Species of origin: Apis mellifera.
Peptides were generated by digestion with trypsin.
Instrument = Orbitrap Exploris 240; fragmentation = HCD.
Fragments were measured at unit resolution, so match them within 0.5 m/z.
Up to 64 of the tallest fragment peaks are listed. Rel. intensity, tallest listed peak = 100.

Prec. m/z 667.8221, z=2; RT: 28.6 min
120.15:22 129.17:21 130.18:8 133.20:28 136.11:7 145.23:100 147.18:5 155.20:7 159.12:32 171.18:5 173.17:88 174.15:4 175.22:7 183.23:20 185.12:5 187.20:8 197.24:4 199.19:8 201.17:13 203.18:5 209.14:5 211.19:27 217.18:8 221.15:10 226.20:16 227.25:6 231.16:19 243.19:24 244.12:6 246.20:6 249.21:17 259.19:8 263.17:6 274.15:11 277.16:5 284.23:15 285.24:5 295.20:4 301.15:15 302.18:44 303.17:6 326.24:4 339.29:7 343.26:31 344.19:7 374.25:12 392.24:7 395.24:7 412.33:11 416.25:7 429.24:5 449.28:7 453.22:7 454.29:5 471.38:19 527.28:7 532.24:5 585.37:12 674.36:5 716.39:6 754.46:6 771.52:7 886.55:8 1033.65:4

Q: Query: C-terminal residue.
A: Asparagine (N)

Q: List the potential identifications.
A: TAEFDWNKPIN, probability 0.99

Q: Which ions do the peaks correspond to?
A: 120.15 imm F | 133.20 y1 | 145.23 a2 | 155.20 b2-H2O | 159.12 imm W | 173.17 b2 | 246.20 y2 | 274.15 a3 | 284.23 b3-H2O | 302.18 b3 | 326.24 y3-NH3 | 343.26 y3 | 449.28 b4 | 471.38 y4 | 585.37 y5 | 754.46 y6-NH3 | 771.52 y6 | 886.55 y7 | 1033.65 y8